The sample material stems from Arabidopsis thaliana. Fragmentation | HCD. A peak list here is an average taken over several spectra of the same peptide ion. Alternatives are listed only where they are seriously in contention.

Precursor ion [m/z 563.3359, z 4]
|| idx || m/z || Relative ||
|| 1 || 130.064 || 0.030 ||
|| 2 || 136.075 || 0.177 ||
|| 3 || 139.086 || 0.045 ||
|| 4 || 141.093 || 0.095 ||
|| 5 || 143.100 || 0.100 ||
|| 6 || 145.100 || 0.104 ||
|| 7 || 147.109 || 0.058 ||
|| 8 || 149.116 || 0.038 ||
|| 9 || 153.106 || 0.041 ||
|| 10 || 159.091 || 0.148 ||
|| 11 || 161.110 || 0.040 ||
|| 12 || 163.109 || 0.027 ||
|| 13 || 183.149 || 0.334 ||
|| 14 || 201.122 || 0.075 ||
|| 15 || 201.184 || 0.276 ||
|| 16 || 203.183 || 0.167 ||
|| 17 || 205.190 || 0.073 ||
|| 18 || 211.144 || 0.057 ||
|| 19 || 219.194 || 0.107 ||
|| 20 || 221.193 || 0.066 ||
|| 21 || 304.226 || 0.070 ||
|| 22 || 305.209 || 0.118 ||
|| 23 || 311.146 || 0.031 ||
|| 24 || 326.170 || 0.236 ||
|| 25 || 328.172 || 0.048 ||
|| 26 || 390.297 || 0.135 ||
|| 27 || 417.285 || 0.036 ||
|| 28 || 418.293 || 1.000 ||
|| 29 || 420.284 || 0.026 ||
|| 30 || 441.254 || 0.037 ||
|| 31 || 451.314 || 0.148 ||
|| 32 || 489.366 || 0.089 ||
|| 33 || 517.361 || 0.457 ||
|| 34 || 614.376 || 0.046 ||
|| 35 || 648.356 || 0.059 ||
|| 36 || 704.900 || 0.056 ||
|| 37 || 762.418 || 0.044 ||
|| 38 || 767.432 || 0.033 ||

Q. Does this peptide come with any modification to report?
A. Yes, this peptide has an iTRAQ 8-plex tag on the N-terminus and an iTRAQ 8-plex tag on K14.

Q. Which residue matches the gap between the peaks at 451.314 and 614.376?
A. The gap amounts to 163.062; the matching residue is tyrosine (Y) at residue mass 163.063.

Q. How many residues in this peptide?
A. Length: 14 residues.

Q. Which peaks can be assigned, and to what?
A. [(451.314, "y1"), (614.376, "y2"), (648.356, "y8++"), (704.900, "y9++"), (418.293, "b1"), (517.361, "b2"), (390.297, "a1"), (489.366, "a2"), (183.149, "int(PL-CO)"), (211.144, "int(PL)"), (326.170, "int(PLD)"), (328.172, "int(GNR)"), (441.254, "int(LGNR)"), (136.075, "Y immonium"), (159.091, "W immonium"), (305.209, "cleaved tag")]

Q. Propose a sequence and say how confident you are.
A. (+304.21)-LVPLDLGNRPAWYK(+304.21)
Certainty: 99%

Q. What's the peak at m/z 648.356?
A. The peak at m/z 648.356 is the ion y8++, which here means the last 8 residues (GNRPAWYK), charge 2+.